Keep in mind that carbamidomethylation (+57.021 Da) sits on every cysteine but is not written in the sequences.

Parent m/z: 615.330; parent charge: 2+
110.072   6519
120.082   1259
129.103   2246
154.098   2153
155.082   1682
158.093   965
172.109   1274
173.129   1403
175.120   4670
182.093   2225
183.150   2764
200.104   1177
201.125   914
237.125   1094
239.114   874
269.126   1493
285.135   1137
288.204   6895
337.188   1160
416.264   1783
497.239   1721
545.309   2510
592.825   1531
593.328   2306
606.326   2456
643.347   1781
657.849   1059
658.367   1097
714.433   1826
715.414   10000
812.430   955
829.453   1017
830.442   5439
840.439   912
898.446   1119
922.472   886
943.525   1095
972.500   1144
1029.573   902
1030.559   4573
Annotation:
| m/z | ion |
|---|---|
| 158.093 | y1-NH3 |
| 172.109 | a2 |
| 173.129 | int. SL-CO |
| 175.120 | y1 |
| 182.093 | b2-H2O |
| 200.104 | b2 |
| 201.125 | int. SL |
| 269.126 | b3-H2O |
| 288.204 | y2 |
| 416.264 | y3 |
| 497.239 | b5-H2O |
| 545.309 | y4 |
| 606.326 | p-H2O++ |
| 715.414 | y6 |
| 812.430 | y7-H2O |
| 830.442 | y7 |
| 943.525 | y8 |
| 1030.559 | y9 |
Likeliest peptide: QASLDGLQ[+0.9840]QLR (0.90); alternatively QASLDGLQQ[+0.9840]LR (0.10)
Localization is not certain.
Chemical formula: C51H88N16O19
Theoretical neutral mass: 1228.6412 Da
Intensity explained: 59%
Bonds covered: 8 of 10
Source protein: TBC1 domain family member 25 (TBC1D25, Q3MII6)
Residues: 504-514
Organism: Homo sapiens
Neutral mass: 1228.645 Da
Residues whose order the peaks leave open: Q1-A2, G6-L7

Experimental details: The sample analysed here came from Homo sapiens. Protease for the digest: trypsin. Fragmentation used: HCD.